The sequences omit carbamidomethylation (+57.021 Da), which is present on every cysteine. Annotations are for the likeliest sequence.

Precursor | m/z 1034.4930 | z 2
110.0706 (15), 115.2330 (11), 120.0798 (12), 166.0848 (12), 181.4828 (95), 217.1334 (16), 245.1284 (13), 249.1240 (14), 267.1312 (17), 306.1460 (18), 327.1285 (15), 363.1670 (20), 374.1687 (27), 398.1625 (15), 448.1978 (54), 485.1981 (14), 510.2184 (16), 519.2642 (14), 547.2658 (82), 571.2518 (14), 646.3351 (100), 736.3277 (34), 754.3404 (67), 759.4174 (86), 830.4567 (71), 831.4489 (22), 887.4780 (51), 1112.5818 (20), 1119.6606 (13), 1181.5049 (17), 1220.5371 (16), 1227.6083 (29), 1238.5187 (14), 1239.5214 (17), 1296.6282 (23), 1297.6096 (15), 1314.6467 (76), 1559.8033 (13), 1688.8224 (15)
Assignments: {"y1": 166.0848, "y2": 267.1312, "y5": 510.2184, "y7": 754.3404, "y11": 1181.5049, "y12": 1238.5187, "b3": 448.1978, "b4": 547.2658, "b5": 646.3351, "b6": 759.4174, "b7": 830.4567, "b8": 887.4780, "b10": 1112.5818, "b11": 1227.6083, "b12": 1314.6467, "y2-H2O": 249.1240, "y3-H2O": 306.1460, "y4-H2O": 363.1670, "y7-H2O": 736.3277, "y12-H2O": 1220.5371, "b12-H2O": 1296.6282, "b12-NH3": 1297.6096, "int. PF-CO": 217.1334, "int. PF": 245.1284, "int. PFE": 374.1687, "Imm-H": 110.0706, "Imm-F": 120.0798, "y12 M+1": 1239.5214}
Proposed sequence: YFHVVIAGPQDSPFEGGTF (99%)
PTMs: none
Monoisotopic mass: 2066.9738 Da
Intensity explained: 80%
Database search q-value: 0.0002
Protein: Ubiquitin-conjugating enzyme E2 N (UBE2N, P61088)
Protein positions: 34-52
Precursor neutral mass: 2066.971 Da
Specificity: one end was not made by the enzyme
Order taken from the database: Y1-H3, P9-Q10, P13-F14, E15-G17

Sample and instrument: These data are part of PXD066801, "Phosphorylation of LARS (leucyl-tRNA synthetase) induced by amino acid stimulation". Sample source (organism): Homo sapiens. Sample details: strain: HEK293T; material: cells; genotype: overexpression of FLAG-tagged LARS; extract: anti-FLAG affinity purification, in-gel digest of LARS band. The proteins underwent trypsin digestion. The measurements were made on Orbitrap Eclipse.